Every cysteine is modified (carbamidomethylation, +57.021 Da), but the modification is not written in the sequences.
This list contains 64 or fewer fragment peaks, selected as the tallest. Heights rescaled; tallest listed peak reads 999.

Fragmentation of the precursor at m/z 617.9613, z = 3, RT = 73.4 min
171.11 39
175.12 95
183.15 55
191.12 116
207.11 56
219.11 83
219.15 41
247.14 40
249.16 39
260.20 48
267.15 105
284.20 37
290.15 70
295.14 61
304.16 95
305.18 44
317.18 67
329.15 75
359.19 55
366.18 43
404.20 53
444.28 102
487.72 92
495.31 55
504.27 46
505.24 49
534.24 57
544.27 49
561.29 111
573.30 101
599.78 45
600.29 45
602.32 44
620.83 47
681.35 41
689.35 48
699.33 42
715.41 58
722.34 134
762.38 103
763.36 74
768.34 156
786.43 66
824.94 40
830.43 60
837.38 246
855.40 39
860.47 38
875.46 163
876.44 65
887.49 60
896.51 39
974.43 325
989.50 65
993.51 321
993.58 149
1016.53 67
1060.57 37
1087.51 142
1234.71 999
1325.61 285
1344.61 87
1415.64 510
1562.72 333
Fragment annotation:
y(3) +GTK 305.18
y(6) +AGA 504.27
y(8) +SM 722.34
y(9) +D 837.38
y(10) +H 974.43
y(10)++ 487.72
y(11) +L 1087.51
y(11)++ 544.27
y(13) +EQ 1344.61
y(14) +A 1415.64
y(15) +F 1562.72
y(16)++ +F 855.40
b(3) +AAF 290.15
y(4)-NH3 359.19
y(12)-NH3++ 599.78
y(14)-H2O++ 699.33
int AEQ 329.15
int AFF 366.18
Possible sequences:
1. AAFFAEQLHDSMAGAGTK, probability 99%
Mods: none; Mass error: -0.0 ppm; Explained intensity: 34%; Order taken from the database: E6-Q7, S11-M12, A13-A15, G16-K18

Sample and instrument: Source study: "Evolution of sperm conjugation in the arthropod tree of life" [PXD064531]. Experimental condition: organism: Cuerna striata; material: spermatostyles (pooled from several males); extract: SDS-PAGE gel slice, in-gel tryptic digest; fraction: gel slice 4. Proteolysis was carried out with trypsin. Acquisition instrument: Orbitrap Fusion Lumos.